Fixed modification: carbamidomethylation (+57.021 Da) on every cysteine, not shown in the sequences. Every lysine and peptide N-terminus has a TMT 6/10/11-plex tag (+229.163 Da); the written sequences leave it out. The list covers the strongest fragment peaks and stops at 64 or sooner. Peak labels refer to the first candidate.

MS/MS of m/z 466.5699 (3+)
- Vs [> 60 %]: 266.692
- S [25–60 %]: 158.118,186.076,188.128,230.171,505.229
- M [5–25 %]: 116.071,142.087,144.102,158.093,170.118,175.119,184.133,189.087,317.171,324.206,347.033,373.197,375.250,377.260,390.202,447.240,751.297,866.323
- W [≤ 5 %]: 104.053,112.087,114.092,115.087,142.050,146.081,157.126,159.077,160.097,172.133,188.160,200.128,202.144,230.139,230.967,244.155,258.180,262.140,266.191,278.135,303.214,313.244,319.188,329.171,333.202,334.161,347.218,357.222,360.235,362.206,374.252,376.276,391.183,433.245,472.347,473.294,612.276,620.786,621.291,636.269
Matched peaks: {"y1+": 175.12, "y2++": 266.69, "y3++": 324.21, "y5++": 447.24, "b1+": 390.20, "b2+": 505.23, "b3+": 636.27, "b4+": 751.30, "b5+": 866.32, "y1-NH3+": 158.09, "y2-NH3++": 258.18, "a1+": 362.21, "imm. M": 104.05, "imm. R-NH3": 112.09, "tag ion": 230.17}
Assignment: CDMDDKR (prob. 0.99)
Mods: only the fixed ones
Elemental formula: C50[13C]8H98N14[15N]2O19S2
Theoretical neutral mass: 1396.6845 Da
Matched intensity: 47%
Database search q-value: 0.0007
Observed mass: 1396.688 Da

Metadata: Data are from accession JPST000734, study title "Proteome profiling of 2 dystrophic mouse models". In terms of species, the sample is from Mus musculus. The digestion used trypsin. Instrument used: Q Exactive. Fragmentation used: HCD.